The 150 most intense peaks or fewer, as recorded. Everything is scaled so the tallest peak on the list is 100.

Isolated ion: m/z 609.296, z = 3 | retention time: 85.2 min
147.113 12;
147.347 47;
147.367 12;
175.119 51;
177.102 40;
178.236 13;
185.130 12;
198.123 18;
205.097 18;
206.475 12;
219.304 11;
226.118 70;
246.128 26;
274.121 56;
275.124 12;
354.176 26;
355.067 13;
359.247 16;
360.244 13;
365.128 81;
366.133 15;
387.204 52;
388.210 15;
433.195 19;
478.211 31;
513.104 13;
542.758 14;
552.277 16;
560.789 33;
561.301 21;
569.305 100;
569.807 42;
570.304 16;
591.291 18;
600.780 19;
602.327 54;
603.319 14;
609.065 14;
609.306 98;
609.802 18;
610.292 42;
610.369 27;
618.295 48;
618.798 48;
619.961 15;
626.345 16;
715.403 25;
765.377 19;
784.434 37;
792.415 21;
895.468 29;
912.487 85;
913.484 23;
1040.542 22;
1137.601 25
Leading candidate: GFC[Carbamidomethyl]LIPQQS[Phospho]INEAIR (99%)
Calculated mass: 1824.8594 Da
Matched intensity: 66%
Cleavages seen: 8 of 14
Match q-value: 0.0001
Protein match: Glutamate receptor 1 (Gria1, P23818)
Protein's organism: Mus musculus
Neutral mass: 1824.866 Da
Order not fixed by the main ion series: G1-F2, P6-S9, N11-E12, A13-I14
What each peak is:
mz,ion
569.31,y_10-H3PO4++
912.49,y_8-H3PO4
365.13,b_3
226.12,PQ internal
274.12,C[Carbamidomethyl]L internal
602.33,y_5
387.20,C[Carbamidomethyl]LI internal
175.12,y_1
618.30,y_10++
618.80,y_10++ iso1
569.81,y_10-H3PO4++ iso1
177.10,a_2
784.43,y_7-H3PO4
478.21,b_4
354.18,PQQ internal
246.13,C[Carbamidomethyl]L-CO internal
1137.60,y_10-H3PO4
715.40,y_6
913.48,y_8-H3PO4 iso1
1040.54,y_9-H3PO4
433.20,y_7-NH3++
198.12,PQ-CO internal
591.29,b_5
205.10,b_2
570.30,y_10-H3PO4++ iso2
359.25,y_3
366.13,b_3 iso1
388.21,C[Carbamidomethyl]LI internal iso1
185.13,AI internal
275.12,C[Carbamidomethyl]L internal iso1

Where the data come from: Sample organism: Mus musculus. The sample: strain: C57; material: sensorimotor cortex homogenate; treatment: alpha-synuclein preformed fibrils; time: 3 months post-injection; extract: phosphopeptide enrichment (PolyMAC). Enzymatic digestion was performed using trypsin. Instrument: Orbitrap Fusion Lumos (fragmentation by HCD).